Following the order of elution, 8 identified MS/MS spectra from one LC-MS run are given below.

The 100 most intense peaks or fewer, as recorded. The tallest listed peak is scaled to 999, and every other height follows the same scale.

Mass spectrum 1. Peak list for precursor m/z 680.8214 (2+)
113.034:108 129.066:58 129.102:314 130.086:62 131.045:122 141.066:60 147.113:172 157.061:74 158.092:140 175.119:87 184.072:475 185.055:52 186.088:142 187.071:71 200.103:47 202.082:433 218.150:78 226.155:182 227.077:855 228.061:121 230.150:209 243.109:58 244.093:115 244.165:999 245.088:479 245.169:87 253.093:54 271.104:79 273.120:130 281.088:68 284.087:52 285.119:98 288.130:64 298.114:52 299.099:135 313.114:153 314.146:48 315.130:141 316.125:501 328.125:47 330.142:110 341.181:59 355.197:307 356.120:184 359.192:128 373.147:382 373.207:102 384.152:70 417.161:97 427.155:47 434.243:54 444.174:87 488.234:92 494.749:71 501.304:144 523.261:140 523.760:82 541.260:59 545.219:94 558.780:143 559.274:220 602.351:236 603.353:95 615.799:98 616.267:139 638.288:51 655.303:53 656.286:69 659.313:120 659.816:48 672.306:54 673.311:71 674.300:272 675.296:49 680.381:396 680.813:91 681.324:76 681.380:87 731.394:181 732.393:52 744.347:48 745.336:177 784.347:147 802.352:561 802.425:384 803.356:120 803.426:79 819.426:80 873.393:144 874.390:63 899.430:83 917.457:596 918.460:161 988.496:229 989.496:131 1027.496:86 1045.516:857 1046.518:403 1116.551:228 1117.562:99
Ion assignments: 147.113: y1; 244.165: y2; 373.207: y3; 501.304: y4; 602.351: y5; 731.394: y6; 802.425: y7; 917.457: y8; 988.496: y9; 494.749: y9++; 1045.516: y10; 523.261: y10++; 1116.551: y11; 558.780: y11++; 615.799: y12++; 131.045: b1; 245.088: b2; 316.125: b3; 373.147: b4; 129.102: y1-H2O; 130.086: y1-NH3; 226.155: y2-H2O; 355.197: y3-H2O; 1027.496: y10-H2O; 227.077: b2-H2O; 228.061: b2-NH3; 298.114: b3-H2O; 299.099: b3-NH3; 356.120: b4-NH3; 427.155: b5-NH3; 288.130: a3; 672.306: precursor-NH3++; 129.066: int(AG); 158.092: int(NA-CO); 186.088: int(NA); 187.071: int(AD); 200.103: int(AGA); 230.150: int(TK); 243.109: int(NAG); 244.093: int(GAD); 314.146: int(NAGA); 315.130: int(AGAD); 341.181: int(ETK-H2O); 359.192: int(ETK); 417.161: int(DAET); 488.234: int(ETKE); 245.169: y2 iso1; 523.760: y10++ iso1; 603.353: y5 iso1; 732.393: y6 iso1; 803.426: y7 iso1; 918.460: y8 iso1; 989.496: y9 iso1; 1046.518: y10 iso1; 1117.562: y11 iso1
Peptide call: (+43.01)-SNAGADAETKEPK
ID confidence: very high
PTMs: carbamylation on the N-terminus; Molecular formula: C54H89N17O24; Mass error: +1.2 ppm; Taxon: Homo sapiens

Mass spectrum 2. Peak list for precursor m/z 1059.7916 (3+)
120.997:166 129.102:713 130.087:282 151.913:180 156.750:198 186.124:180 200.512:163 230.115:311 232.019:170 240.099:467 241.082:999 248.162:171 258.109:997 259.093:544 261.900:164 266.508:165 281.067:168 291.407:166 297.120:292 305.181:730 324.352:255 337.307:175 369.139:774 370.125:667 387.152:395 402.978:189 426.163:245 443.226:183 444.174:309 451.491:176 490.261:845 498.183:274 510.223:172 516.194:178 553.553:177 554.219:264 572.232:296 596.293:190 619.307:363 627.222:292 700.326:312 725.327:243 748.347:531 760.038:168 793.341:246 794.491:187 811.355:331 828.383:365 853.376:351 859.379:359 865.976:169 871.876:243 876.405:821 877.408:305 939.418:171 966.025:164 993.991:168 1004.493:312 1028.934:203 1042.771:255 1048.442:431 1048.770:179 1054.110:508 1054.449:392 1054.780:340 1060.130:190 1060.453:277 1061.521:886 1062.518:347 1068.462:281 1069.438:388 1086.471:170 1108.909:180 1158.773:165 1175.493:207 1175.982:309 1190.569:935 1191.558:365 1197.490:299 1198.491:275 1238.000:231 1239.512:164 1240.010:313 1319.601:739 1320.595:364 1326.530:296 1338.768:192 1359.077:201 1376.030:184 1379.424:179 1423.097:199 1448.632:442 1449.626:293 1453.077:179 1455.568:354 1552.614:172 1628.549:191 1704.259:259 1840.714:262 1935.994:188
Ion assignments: 248.162: y2; 305.181: y3; 490.261: y5; 619.307: y6; 748.347: y7; 876.405: y8; 1004.493: y9; 1061.521: y10; 1190.569: y11; 1319.601: y12; 1448.632: y13; 853.376: y15++; 1175.493: y20++; 1239.512: y21++; 258.109: b2; 387.152: b3; 444.174: b4; 572.232: b5; 700.326: b6; 828.383: b7; 1086.471: b9; 129.102: y1-H2O; 130.087: y1-NH3; 859.379: y8-NH3; 1359.077: y23-NH3++; 240.099: b2-H2O; 241.082: b2-NH3; 369.139: b3-H2O; 370.125: b3-NH3; 426.163: b4-H2O; 554.219: b5-H2O; 811.355: b7-NH3; 939.418: b8-H2O; 1068.462: b9-H2O; 1069.438: b9-NH3; 1197.490: b10-NH3; 1326.530: b11-NH3; 1455.568: b12-NH3; 230.115: a2; 1054.110: precursor-NH3+++; 186.124: int(GK); 259.093: int(EE); 443.226: int(EGQK); 516.194: int(EEQE); 877.408: y8 iso1; 1054.449: precursor-NH3+++ iso1; 1054.780: precursor-NH3+++ iso2; 1062.518: y10 iso1; 1198.491: b10-NH3 iso1; 1240.010: y21++ iso1; 1320.595: y12 iso1; 1449.626: y13 iso1
Peptide call: QEEGQKQEEQEEEQEEEGKQEEGQGTK
ID confidence: very high
PTMs: none; Molecular formula: C125H197N37O60; Mass error: +0.9 ppm; Taxon: Homo sapiens

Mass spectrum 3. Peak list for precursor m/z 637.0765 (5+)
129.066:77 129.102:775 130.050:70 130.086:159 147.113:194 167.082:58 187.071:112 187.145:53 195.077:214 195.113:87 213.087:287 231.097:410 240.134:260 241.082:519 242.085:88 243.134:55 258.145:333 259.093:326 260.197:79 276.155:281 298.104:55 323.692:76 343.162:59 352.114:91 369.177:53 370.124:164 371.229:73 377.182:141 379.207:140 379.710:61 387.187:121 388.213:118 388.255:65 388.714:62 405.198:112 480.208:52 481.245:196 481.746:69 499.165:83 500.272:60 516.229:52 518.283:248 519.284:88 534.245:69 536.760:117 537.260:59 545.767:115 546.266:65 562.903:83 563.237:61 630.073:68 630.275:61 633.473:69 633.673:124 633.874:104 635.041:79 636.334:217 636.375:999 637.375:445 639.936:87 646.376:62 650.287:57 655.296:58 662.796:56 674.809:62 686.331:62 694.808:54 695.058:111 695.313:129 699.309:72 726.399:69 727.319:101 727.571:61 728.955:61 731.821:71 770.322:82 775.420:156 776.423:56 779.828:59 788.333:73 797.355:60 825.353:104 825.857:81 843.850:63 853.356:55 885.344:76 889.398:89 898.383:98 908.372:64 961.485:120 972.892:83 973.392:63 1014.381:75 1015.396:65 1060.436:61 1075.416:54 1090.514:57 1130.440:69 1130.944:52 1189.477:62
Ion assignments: 147.113: y1; 276.155: y2; 405.198: y3; 518.283: y4; 646.376: y5; 323.692: y5++; 775.420: y6; 388.213: y6++; 961.485: y8; 481.245: y8++; 545.767: y9++; 674.809: y11++; 825.353: y14++; 889.398: y15++; 259.093: b2; 129.102: y1-H2O; 130.086: y1-NH3; 258.145: y2-H2O; 387.187: y3-H2O; 500.272: y4-H2O; 379.207: y6-H2O++; 536.760: y9-H2O++; 788.333: y13-NH3++; 241.082: b2-H2O; 370.124: b3-H2O; 499.165: b4-H2O; 885.344: b7-H2O; 1014.381: b8-H2O; 843.850: b14-H2O++; 908.372: b15-H2O++; 972.892: b16-H2O++; 1130.440: b19-H2O++; 231.097: a2; 633.473: precursor-H2O^5; 633.673: precursor-NH3^5; 187.071: int(EG); 243.134: int(LE); 371.229: int(EKL); 516.229: int(EEEK); 242.085: b2-H2O iso1; 379.710: y6-H2O++ iso1; 388.714: y6++ iso1; 481.746: y8++ iso1; 519.284: y4 iso1; 537.260: y9-H2O++ iso1; 546.266: y9++ iso1; 633.874: precursor-NH3^5 iso1; 776.423: y6 iso1; 825.857: y14++ iso1; 973.392: b16-H2O++ iso1; 1130.944: b19-H2O++ iso1
Peptide call: EEEEEKEEEKDKGDEEEEGEEKLEEK
ID confidence: very high
PTMs: none; Molecular formula: C128H201N31O63; Mass error: -0.5 ppm; Taxon: Homo sapiens

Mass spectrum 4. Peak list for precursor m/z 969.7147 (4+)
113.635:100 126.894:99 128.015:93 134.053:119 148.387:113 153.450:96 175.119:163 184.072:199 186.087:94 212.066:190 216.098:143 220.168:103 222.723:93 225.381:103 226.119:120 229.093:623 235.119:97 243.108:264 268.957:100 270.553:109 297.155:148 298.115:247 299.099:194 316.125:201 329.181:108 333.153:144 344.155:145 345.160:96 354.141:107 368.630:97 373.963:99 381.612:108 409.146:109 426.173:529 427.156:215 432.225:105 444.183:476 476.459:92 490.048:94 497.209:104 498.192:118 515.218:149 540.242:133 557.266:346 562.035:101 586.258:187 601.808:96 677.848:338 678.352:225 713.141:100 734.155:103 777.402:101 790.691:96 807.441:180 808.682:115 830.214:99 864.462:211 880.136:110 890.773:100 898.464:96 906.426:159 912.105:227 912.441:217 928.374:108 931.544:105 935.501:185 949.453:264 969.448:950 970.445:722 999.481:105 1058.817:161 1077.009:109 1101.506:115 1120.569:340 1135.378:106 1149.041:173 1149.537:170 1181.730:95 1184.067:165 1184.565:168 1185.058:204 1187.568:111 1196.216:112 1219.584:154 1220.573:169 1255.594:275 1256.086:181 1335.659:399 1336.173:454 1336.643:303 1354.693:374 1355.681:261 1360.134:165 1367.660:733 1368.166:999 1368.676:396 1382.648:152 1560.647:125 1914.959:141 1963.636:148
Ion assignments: 175.119: y1; 807.441: y7; 864.462: y8; 935.501: y9; 1120.569: y11; 1354.693: y13; 677.848: y13++; 1184.067: y23++; 1219.584: y24++; 1367.660: y27++; 912.105: y27+++; 1187.568: y35+++; 229.093: b2; 316.125: b3; 444.183: b4; 557.266: b5; 999.481: y19-NH3++; 1335.659: y27-CH4SO++; 212.066: b2-NH3; 298.115: b3-H2O; 299.099: b3-NH3; 426.173: b4-H2O; 427.156: b4-NH3; 540.242: b5-NH3; 186.087: int(GQ); 216.098: int(SQ); 226.119: int(QP); 235.119: int(PH); 243.108: int(QN); 297.155: int(PQA); 329.181: int(SQI); 344.155: int(ASGQ); 678.352: y13++ iso1; 912.441: y27+++ iso1; 1184.565: y23++ iso1; 1185.058: y23++ iso2; 1368.166: y27++ iso1; 1368.676: y27++ iso2
Peptide call: NNSQIASGQNQPQAAAGSHQLSM(+15.99)GQPHNAAGPSPHTLR
ID confidence: high
PTMs: oxidation on M23; Molecular formula: C158H251N57O56S; Mass error: +0.8 ppm; Taxon: Homo sapiens

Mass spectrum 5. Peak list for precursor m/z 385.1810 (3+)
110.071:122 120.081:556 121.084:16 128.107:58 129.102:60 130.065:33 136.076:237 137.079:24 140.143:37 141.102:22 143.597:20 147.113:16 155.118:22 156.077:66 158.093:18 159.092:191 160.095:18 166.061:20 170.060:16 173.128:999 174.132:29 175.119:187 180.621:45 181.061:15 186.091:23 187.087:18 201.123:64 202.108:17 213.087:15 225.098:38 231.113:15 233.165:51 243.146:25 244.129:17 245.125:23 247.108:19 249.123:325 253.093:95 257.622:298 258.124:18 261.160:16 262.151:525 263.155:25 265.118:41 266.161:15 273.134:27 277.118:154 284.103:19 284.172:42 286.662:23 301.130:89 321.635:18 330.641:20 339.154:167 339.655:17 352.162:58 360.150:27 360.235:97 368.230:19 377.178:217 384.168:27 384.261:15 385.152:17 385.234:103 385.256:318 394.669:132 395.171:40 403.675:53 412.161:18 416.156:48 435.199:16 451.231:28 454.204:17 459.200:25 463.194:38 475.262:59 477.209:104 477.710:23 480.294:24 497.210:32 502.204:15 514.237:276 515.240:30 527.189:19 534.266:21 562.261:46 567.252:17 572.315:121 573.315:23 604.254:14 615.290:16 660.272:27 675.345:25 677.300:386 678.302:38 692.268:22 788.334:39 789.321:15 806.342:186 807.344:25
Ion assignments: 175.119: y1; 262.151: y2; 377.178: y3; 514.237: y4; 257.622: y4++; 677.300: y5; 339.154: y5++; 806.342: y6; 403.675: y6++; 477.209: y7++; 201.123: b2; 158.093: y1-NH3; 245.125: y2-NH3; 360.150: y3-NH3; 497.210: y4-NH3; 660.272: y5-NH3; 330.641: y5-NH3++; 788.334: y6-H2O; 789.321: y6-NH3; 394.669: y6-H2O++; 173.128: a2; 225.098: int(HD-CO); 233.165: int(LF-CO); 249.123: int(FE-CO); 253.093: int(HD); 261.160: int(LF); 273.134: int(YH-CO); 277.118: int(FE); 301.130: int(YH); 416.156: int(YHD); 110.071: imm(H); 120.081: imm(F); 136.076: imm(Y); 121.084: imm(F) iso1; 137.079: imm(Y) iso1; 174.132: a2 iso1; 258.124: y4++ iso1; 263.155: y2 iso1; 339.655: y5++ iso1; 395.171: y6-H2O++ iso1; 477.710: y7++ iso1; 515.240: y4 iso1; 678.302: y5 iso1; 807.344: y6 iso1
Peptide call: SLFEYHDSR
ID confidence: very high
PTMs: none; Molecular formula: C51H72N14O17; Mass error: +1.0 ppm; Taxon: Homo sapiens

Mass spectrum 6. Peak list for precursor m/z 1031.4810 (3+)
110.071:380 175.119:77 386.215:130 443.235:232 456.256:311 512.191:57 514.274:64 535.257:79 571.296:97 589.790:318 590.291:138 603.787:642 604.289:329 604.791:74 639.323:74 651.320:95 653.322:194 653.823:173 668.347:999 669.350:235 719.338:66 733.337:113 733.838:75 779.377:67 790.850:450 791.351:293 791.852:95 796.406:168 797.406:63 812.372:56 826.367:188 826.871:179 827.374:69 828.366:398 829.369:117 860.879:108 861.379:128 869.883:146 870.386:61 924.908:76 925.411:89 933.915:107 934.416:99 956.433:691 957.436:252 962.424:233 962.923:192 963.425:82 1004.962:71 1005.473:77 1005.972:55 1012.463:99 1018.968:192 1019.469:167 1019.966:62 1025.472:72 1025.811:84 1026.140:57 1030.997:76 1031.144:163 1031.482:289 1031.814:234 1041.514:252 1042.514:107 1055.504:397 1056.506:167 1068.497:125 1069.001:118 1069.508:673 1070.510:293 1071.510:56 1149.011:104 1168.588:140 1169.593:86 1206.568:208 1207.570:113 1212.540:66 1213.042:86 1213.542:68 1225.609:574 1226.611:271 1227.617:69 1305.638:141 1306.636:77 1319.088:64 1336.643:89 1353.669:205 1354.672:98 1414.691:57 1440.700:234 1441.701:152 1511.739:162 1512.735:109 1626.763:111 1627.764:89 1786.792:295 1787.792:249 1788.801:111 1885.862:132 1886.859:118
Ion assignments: 175.119: y1; 386.215: y4; 443.235: y5; 514.274: y6; 571.296: y7; 668.347: y8; 796.406: y9; 1055.504: y11; 1168.588: y12; 1225.609: y13; 1353.669: y14; 1440.700: y15; 1511.739: y16; 1626.763: y17; 1786.792: y18; 1885.862: y19; 456.256: b4; 828.366: b7; 956.433: b8; 1069.508: b9; 535.257: b9++; 1206.568: b10; 603.787: b10++; 1305.638: b11; 653.322: b11++; 733.337: b12++; 790.850: b13++; 826.367: b14++; 869.883: b15++; 933.915: b16++; 962.424: b17++; 1018.968: b18++; 1068.497: b19++; 1212.540: b21++; 651.320: y8-NH3; 779.377: y9-NH3; 1336.643: y14-NH3; 860.879: b15-H2O++; 861.379: b15-NH3++; 924.908: b16-H2O++; 1041.514: a9; 1025.472: precursor-NH3+++; 1031.144: precursor+++; 512.191: int(HVC(+57.02)D); 110.071: imm(H); 604.289: b10++ iso1; 604.791: b10++ iso2; 653.823: b11++ iso1; 669.350: y8 iso1; 733.838: b12++ iso1; 791.351: b13++ iso1; 791.852: b13++ iso2; 797.406: y9 iso1; 826.871: b14++ iso1; 827.374: b14++ iso2; 829.369: b7 iso1; 870.386: b15++ iso1; 925.411: b16-H2O++ iso1; 934.416: b16++ iso1; 957.436: b8 iso1; 962.923: b17++ iso1; 963.425: b17++ iso2; 1019.469: b18++ iso1; 1019.966: b18++ iso2; 1025.811: precursor-NH3+++ iso1; 1026.140: precursor-NH3+++ iso2; 1031.482: precursor+++ iso1; 1031.814: precursor+++ iso2; 1042.514: a9 iso1; 1056.506: y11 iso1; 1069.001: b19++ iso1; 1070.510: b9 iso1; 1071.510: b9 iso2; 1169.593: y12 iso1; 1207.570: b10 iso1; 1213.042: b21++ iso1; 1213.542: b21++ iso2; 1226.611: y13 iso1; 1227.617: y13 iso2; 1306.636: b11 iso1; 1354.672: y14 iso1; 1441.701: y15 iso1; 1512.735: y16 iso1; 1627.764: y17 iso1; 1787.792: y18 iso1; 1788.801: y18 iso2; 1886.859: y19 iso1
Peptide call: RLGEPC(+57.02)DQLHVC(+57.02)DASQGLVC(+57.02)QPGAGPGGR with an M+1 precursor
ID confidence: high
PTMs: carbamidomethylation on C6, carbamidomethylation on C12 and carbamidomethylation on C20; Molecular formula: C125H203N43O43S3; Taxon: Homo sapiens

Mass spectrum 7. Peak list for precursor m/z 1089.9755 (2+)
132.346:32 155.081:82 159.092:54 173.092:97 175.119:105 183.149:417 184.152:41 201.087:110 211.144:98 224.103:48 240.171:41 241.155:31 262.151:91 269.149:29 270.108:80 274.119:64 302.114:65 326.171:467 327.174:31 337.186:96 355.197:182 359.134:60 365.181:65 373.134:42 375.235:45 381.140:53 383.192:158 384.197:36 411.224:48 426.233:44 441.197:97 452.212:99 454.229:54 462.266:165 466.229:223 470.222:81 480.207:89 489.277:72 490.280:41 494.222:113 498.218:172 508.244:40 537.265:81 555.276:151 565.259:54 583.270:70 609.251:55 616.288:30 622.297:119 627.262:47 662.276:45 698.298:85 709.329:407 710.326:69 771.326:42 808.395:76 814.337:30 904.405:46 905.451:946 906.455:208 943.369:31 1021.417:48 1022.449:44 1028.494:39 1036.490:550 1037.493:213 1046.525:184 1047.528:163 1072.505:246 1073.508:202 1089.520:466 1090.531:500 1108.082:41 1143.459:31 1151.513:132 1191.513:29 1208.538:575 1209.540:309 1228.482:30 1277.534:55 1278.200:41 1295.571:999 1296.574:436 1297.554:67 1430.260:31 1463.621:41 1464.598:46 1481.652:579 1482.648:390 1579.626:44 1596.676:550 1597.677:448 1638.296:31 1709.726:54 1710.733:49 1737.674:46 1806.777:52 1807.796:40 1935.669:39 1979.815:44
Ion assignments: 175.119: y1; 262.151: y2; 375.235: y3; 462.266: y4; 622.297: y5; 709.329: y6; 808.395: y7; 905.451: y8; 1036.490: y9; 1151.513: y10; 1208.538: y11; 1295.571: y12; 1481.652: y13; 1596.676: y14; 201.087: b2; 373.134: b4; 583.270: b6; 698.298: b7; 1143.459: b11; 1191.513: y11-NH3; 565.259: b6-H2O; 173.092: a2; 555.276: a6; 155.081: int(GP); 183.149: int(PI-CO); 211.144: int(PI); 270.108: int(N(+0.98)GP); 274.119: int(WS); 302.114: int(DW); 326.171: int(PID); 383.192: int(N(+0.98)GPI); 159.092: imm(W); 184.152: int(PI-CO) iso1; 327.174: int(PID) iso1; 384.197: int(N(+0.98)GPI) iso1; 710.326: y6 iso1; 906.455: y8 iso1; 1037.493: y9 iso1; 1209.540: y11 iso1; 1296.574: y12 iso1; 1482.648: y13 iso1; 1597.677: y14 iso1
Peptide call: AEN(+0.98)GPIDWSGDMPVSC(+57.02)SLSR
ID confidence: very high
PTMs: deamidation on N3 and carbamidomethylation on C16; Molecular formula: C90H139N25O34S2; Mass error: +0.3 ppm; Taxon: Homo sapiens

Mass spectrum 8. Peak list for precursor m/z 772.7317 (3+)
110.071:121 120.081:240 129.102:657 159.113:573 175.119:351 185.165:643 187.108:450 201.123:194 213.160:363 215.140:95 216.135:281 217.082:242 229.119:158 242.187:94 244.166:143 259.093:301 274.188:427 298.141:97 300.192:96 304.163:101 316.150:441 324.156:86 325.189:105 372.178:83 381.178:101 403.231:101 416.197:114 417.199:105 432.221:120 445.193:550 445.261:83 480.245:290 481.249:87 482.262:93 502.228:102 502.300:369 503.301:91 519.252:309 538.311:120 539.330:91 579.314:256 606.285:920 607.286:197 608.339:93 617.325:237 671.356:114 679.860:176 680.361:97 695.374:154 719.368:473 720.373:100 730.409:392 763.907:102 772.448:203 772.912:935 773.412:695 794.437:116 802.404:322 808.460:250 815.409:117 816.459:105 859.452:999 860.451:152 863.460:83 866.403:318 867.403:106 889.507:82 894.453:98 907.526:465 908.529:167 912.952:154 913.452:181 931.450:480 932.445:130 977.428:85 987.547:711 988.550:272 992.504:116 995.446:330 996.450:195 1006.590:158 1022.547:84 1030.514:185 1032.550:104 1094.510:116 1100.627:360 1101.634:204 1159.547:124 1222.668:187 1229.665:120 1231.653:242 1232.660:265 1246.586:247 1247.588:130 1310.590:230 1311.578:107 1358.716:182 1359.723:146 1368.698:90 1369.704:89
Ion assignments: 175.119: y1; 274.188: y2; 403.231: y3; 502.300: y4; 617.325: y5; 730.409: y6; 859.452: y7; 987.547: y8; 1100.627: y9; 1229.665: y10; 1358.716: y11; 679.860: y11++; 671.356: y11-NH3++; 763.907: y13-H2O++; 298.141: int(SVE-H2O); 316.150: int(SVE); 372.178: int(EEL); 445.193: int(SVEE); 503.301: y4 iso1; 680.361: y11++ iso1; 860.451: y7 iso1; 988.550: y8 iso1; 1101.634: y9 iso1; 1359.723: y11 iso1
Peptide call: (+42.01)-MVNSNLASVEELKEIDVEVR
ID confidence: very high
PTMs: acetylation on the N-terminus; Molecular formula: C98H166N26O36S; Mass error: +2.3 ppm; Taxon: Homo sapiens
Probable co-eluting peptide: VLSKPPEGVVSEVEM(+15.99)LSSQER (3+, m/z 772.73): 213.160: b2; 300.192: b3; 304.163: y2; 432.221: y3; 519.252: y4; 606.285: y5; 719.368: y6; 808.460: b8; 866.403: y7; 907.526: b9; 995.446: y8; 1006.590: b10; 1094.510: y9; 1222.668: b12; 1310.590: y11

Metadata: The sample was prepared from Homo sapiens. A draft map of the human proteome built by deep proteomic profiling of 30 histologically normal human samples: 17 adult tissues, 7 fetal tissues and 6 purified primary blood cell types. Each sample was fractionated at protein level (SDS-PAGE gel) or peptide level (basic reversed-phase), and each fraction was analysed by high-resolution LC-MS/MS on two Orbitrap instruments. Experimental condition: clinical group: histologically normal; time: adult; material: testis; extract: basic reversed-phase peptide fractionation; method: basic reversed-phase fractionation, LTQ Orbitrap Elite; fraction: 07. The proteins underwent trypsin digestion. Method used for fragmentation: HCD.